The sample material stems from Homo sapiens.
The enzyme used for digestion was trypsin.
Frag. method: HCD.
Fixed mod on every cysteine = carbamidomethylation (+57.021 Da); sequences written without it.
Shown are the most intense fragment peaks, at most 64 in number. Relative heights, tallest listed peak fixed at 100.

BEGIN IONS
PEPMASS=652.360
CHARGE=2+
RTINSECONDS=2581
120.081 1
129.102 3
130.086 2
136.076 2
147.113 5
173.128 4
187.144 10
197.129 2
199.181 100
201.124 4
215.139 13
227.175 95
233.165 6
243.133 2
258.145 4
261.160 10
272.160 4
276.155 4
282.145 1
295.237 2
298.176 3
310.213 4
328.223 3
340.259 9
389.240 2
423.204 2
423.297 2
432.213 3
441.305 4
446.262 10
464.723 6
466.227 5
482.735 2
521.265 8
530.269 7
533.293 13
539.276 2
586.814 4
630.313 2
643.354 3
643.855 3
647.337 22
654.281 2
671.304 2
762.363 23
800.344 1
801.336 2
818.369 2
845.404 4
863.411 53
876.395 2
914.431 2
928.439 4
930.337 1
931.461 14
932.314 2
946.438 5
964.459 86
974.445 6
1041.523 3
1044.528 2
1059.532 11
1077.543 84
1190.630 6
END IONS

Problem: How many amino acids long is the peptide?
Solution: Its length is 12 residues.

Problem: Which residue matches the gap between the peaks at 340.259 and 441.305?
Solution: With a residue mass of 101.048, threonine (T) matches the gap of 101.046.

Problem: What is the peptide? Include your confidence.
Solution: LLLTTN[Deamidated]NSGLEK
Reliability: firm, 98%

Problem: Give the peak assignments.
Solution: 129.102 y1-H2O; 130.086 y1-NH3; 147.113 y1; 187.144 int(LT-CO); 197.129 int(LT-H2O); 199.181 a2; 215.139 int(LT); 227.175 b2; 243.133 int(LE); 258.145 y2-H2O; 276.155 y2; 310.213 int(LLT-H2O); 328.223 int(LLT); 340.259 b3; 389.240 y3; 423.204 y8-H2O²⁺; 423.297 b4-H2O; 432.213 y8²⁺; 441.305 b4; 446.262 y4; 482.735 y9²⁺; 530.269 y10-H2O²⁺; 533.293 y5; 539.276 y10²⁺; 586.814 y11-H2O²⁺; 630.313 y6-NH3; 643.354 parent-H2O²⁺; 643.855 parent-H2O²⁺+i; 647.337 y6; 762.363 y7; 845.404 y8-H2O; 863.411 y8; 964.459 y9; 1059.532 y10-H2O; 1077.543 y10; 1190.630 y11

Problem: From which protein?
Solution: Solute carrier family 22 member 16 (SLC22A16, Q86VW1), residues 553 to 564.

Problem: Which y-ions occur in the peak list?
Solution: y1, y2, y3, y4, y5, y6, y7, y8, y9, y10 and y11.

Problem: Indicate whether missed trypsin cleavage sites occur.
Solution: Missed sites: 0.

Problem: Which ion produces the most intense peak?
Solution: m/z: 199.181 | Ion: a2 | Description: the first 2 residues (LL), charge 1+, minus CO